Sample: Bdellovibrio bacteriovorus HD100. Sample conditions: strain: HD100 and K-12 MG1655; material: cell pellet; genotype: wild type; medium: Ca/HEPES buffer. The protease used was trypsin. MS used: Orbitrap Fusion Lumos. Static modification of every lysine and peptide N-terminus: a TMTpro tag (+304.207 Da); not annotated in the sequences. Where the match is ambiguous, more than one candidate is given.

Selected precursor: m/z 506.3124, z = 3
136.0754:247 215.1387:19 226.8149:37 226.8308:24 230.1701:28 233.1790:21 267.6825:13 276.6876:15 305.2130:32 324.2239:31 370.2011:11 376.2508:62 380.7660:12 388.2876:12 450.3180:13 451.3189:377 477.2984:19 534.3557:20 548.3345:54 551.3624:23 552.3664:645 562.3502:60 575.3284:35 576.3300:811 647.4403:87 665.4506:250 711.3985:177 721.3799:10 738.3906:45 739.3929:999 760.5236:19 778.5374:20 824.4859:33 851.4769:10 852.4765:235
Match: AEAYILTK (prob. 0.99)
Modifications: only the fixed ones
Elemental formula: C58[13C]14H119N11[15N]4O19
Explained intensity: 93%
Cleavages seen: 6 of 7
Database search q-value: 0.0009
Protein match: Elongation factor Tu (tuf, Q6MJ00)
Position in protein: 309-316
Species: Bdellovibrio bacteriovorus
Neutral mass: 1515.915 Da
Stretches of unproven order: E2-A3
Assigned peaks: immonium Y = 136.0754; internal LT = 215.1387; y2-H2O++ = 267.6825; y2++ = 276.6876; intact tag = 305.2130; y3-H2O++ = 324.2239; b1+ = 376.2508; y4-H2O++ = 380.7660; y1+ = 451.3189; a2+ = 477.2984; y2-H2O+ = 534.3557; a3+ = 548.3345; y2+ = 552.3664; b3+ = 576.3300; y3-H2O+ = 647.4403; y3+ = 665.4506; a4+ = 711.3985; b4-H2O+ = 721.3799; b4+ = 739.3929; y4-H2O+ = 760.5236; y4+ = 778.5374; a5+ = 824.4859; b5+ = 852.4765